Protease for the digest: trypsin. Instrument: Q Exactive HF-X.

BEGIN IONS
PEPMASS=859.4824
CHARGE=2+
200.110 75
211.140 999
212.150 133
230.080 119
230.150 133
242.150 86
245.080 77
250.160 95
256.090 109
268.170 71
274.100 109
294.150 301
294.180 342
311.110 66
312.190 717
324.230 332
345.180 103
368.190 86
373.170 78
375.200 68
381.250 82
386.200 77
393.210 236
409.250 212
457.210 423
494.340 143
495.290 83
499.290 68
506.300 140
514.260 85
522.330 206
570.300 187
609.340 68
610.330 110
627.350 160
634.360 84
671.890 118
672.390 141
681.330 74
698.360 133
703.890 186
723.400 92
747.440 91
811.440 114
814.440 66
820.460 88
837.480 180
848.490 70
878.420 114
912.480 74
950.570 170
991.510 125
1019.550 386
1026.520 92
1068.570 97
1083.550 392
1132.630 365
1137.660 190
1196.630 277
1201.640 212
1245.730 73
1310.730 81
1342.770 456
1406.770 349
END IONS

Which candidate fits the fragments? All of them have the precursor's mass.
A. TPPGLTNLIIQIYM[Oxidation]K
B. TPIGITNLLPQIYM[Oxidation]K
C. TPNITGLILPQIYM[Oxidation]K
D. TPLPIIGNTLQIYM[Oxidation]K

Choice D, TPLPIIGNTLQIYM[Oxidation]K. b and y ions matched: 5 for A, 7 for B, 4 for C and 14 for D.

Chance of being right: 99%
Fragment annotation:
312.190 → b3
1342.770 → y12-CH4SO
457.210 → y3
1083.550 → y9
1019.550 → y9-CH4SO
1132.630 → y10-CH4SO
1406.770 → y12
294.180 → b3-H2O
324.230 → internal-LPI
294.150 → y2
1196.630 → y10
409.250 → b4
522.330 → b5
570.300 → y4
703.890 → y12++
672.390 → y12-CH4SO++ iso1
506.300 → y4-CH4SO
698.360 → y5
230.150 → y2-CH4SO
671.890 → y12-CH4SO++
811.440 → y6
1026.520 → y8
747.440 → y6-CH4SO
634.360 → y5-CH4SO
495.290 → internal-PIIGN
381.250 → a4
681.330 → y5-NH3
912.480 → y7
848.490 → y7-CH4SO